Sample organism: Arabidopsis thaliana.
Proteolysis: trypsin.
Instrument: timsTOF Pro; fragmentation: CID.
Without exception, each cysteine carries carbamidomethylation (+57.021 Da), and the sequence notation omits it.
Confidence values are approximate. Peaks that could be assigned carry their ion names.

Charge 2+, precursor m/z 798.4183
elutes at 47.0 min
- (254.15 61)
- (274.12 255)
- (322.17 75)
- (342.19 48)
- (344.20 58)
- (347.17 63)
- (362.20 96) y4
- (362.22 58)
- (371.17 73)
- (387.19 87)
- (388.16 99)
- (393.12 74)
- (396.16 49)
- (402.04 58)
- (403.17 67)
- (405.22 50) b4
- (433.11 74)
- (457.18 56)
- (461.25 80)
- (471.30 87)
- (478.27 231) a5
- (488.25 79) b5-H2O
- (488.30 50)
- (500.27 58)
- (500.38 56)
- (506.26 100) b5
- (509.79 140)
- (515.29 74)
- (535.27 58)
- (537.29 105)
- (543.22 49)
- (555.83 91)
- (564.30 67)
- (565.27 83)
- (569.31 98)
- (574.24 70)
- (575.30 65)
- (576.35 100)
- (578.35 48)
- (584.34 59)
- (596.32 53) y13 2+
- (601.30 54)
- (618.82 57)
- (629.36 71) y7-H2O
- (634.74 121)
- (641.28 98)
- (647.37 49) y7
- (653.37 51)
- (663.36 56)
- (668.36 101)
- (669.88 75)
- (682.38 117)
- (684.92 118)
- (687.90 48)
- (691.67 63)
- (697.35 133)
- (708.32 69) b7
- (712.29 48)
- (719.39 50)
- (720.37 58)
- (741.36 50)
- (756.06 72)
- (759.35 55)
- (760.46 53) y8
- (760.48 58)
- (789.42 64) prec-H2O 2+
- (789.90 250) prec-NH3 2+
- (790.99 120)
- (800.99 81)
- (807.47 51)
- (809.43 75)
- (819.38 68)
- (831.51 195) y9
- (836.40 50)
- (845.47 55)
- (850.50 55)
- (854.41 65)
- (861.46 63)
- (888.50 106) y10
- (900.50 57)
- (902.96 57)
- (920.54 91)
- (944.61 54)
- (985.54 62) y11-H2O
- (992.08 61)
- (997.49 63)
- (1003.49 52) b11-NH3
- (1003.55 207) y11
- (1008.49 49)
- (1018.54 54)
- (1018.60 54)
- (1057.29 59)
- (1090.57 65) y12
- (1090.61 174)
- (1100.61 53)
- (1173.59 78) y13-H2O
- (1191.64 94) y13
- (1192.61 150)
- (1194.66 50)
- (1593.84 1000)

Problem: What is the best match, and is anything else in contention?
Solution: GSFITSN[Deamidated]GALATLSGAK (confidence 98%)

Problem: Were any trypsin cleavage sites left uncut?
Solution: No site was missed.